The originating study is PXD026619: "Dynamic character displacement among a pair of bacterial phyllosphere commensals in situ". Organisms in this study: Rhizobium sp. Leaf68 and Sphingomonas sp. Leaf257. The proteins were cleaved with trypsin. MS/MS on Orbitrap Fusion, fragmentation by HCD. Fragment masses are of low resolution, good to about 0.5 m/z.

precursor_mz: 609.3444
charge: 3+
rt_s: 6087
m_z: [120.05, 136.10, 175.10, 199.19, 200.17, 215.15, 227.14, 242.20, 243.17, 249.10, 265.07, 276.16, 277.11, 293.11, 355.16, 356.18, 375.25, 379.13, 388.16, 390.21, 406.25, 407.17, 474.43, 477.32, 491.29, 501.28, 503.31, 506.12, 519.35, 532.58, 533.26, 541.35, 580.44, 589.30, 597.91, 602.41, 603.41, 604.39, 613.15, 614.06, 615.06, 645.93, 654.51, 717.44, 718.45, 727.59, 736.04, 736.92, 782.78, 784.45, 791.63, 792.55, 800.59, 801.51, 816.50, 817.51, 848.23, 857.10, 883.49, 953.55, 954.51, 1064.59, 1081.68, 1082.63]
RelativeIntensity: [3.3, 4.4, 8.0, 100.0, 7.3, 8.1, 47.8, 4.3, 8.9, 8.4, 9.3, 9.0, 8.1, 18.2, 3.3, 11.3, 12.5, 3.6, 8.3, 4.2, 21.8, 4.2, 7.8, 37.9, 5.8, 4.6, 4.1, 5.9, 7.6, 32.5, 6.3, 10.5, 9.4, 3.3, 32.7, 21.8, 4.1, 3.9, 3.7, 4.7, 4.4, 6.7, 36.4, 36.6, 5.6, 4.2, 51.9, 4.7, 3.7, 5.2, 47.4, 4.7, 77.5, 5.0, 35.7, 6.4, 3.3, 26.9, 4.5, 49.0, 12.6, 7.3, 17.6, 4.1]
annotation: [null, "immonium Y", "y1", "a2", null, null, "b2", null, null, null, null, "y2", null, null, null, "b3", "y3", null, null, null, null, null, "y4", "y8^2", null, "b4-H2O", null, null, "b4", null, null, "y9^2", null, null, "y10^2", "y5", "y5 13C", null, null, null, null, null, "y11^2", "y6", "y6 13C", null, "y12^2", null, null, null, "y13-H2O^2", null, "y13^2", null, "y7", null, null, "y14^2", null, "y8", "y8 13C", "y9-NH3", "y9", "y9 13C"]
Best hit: LLEYLLQHVDQVVTR
How sure: confident, 99%
Other candidates: -
Precursor error: +0.9 ppm | Intensity explained: 74% | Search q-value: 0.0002 | Observed mass: 1825.011 Da | Residues whose order the peaks leave open: none